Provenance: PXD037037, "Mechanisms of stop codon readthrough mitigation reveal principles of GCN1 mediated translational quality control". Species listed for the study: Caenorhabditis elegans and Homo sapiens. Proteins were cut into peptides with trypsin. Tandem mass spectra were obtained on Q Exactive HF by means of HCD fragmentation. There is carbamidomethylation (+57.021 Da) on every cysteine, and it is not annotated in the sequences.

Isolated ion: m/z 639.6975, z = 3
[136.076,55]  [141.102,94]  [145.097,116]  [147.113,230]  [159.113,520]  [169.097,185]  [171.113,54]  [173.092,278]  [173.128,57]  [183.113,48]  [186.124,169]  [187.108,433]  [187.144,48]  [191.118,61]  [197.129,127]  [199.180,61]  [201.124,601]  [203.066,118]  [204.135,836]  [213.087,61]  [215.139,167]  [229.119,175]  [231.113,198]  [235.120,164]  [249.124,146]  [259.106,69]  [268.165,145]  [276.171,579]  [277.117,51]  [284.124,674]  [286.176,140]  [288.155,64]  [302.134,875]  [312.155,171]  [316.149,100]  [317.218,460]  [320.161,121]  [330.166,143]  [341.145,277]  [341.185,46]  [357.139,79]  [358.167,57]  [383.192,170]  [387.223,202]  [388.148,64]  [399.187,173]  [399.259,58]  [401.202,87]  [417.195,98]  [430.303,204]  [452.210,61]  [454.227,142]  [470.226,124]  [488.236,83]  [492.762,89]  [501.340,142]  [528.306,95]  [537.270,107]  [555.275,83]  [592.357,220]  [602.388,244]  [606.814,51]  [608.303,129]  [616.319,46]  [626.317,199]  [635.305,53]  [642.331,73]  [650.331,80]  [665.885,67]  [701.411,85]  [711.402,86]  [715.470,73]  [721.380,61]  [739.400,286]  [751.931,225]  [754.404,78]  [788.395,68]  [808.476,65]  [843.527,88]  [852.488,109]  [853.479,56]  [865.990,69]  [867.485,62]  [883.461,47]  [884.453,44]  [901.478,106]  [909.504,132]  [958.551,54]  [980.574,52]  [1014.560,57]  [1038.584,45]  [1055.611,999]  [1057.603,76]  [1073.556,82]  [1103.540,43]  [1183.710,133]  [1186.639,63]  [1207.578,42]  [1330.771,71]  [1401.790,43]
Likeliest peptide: VSDITAFKPDQITALIGK
Conf.: 99%
Modifications: none; Monoisotopic mass: 1916.0619 Da; Precursor mass error: +4.6 ppm; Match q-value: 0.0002; Protein's organism: Caenorhabditis elegans; Measured neutral mass: 1916.071 Da; Residues the ladder does not order: none
Peaks accounted for: internal TA-28 (145.097), y1 (147.113), y3^2 (159.113), b2-18 (169.097), internal IG (171.113), internal TA (173.092), y2-18 (186.124), b2 (187.108), internal IT-28 (187.144), internal IT-18 (197.129), internal DI-28 (201.124), internal SD (203.066), y2 (204.135), internal PD (213.087), internal IT (215.139), internal DI (229.119), internal ITA-18 (268.165), internal FK (276.171), b3-18 (284.124), internal ITA (286.176), b3 (302.134), internal DIT-18 (312.155), internal SDI (316.149), y3 (317.218), internal TAF (320.161), internal DIT (330.166), internal PDQ (341.145), internal KPD (341.185), internal ITAL (399.259), internal DITA (401.202), internal SDIT (417.195), y4 (430.303), internal PDQI (454.227), y5 (501.340), y10^2 (528.306), internal PDQIT (555.275), y11^2 (592.357), y6 (602.388), internal PDQITA (626.317), y12^2 (665.885), y13^2 (701.411), y7 (715.470), y14^2 (751.931), y15^2 (808.476), y8 (843.527), y16^2 (865.990), y17^2 (909.504), y9 (958.551), y10-17 (1038.584), y10 (1055.611), y11 (1183.710), y12 (1330.771)